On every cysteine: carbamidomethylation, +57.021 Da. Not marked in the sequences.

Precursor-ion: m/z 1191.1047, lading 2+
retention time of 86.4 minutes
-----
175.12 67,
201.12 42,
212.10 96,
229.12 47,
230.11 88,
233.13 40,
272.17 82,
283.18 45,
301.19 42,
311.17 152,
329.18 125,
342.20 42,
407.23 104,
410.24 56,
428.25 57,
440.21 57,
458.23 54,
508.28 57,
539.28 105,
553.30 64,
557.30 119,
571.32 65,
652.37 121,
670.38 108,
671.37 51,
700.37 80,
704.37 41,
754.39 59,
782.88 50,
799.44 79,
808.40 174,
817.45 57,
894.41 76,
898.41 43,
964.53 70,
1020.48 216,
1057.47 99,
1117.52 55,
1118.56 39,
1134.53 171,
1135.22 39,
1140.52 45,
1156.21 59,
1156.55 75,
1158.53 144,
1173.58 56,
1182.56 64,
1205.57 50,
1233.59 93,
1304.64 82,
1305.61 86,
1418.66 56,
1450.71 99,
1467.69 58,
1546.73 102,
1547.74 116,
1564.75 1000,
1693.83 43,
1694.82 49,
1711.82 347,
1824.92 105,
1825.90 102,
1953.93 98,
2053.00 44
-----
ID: GATVVELFPYAVNPDHYTPYK, probability 99%
Modified residues: none; Chemical formula: C113H161N25O32; Error: +8.8 ppm; Intensity explained: 69%; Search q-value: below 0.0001; Species: Homo sapiens; Precursor neutral mass: 2380.195 Da; Residues the ladder does not order: G1-T3, P14-D15, H16-Y17, P19-K21
Identified fragments: 1564.75 (y13); 1711.82 (y14); 1020.48 (y8); 808.40 (y6); 1134.53 (y9); 311.17 (b4-H2O); 329.18 (b4); 652.37 (b7-H2O); 557.30 (b6); 1547.74 (y13-NH3); 670.38 (b7); 1824.92 (y15); 539.28 (b6-H2O); 407.23 (y3); 1546.73 (y13-H2O); 1953.93 (y16); 212.10 (b3-H2O); 1233.59 (y10); 230.11 (b3); 1304.64 (y11); 799.44 (b8-H2O); 1467.69 (y12); 508.28 (y4); 817.45 (b8); 428.25 (b5); 410.24 (b5-H2O); 782.88 (y13²⁺); 1694.82 (b16-NH3+i); 229.12 (int(VE)); 2053.00 (y17); 1693.83 (b16-NH3); 301.19 (a4); 342.20 (int(VEL)); 201.12 (int(TV)); 1118.56 (y19-NH3²⁺)

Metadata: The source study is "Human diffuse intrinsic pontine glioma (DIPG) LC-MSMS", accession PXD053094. Sampled organism(s): Homo sapiens. Sample details: material: anti-Flag immunoprecipitate from whole-cell lysate; extract: Flag affinity pull-down, SDS-PAGE gel bands. Digest: trypsin. Precursors were fragmented using HCD; instrument: Q Exactive HF.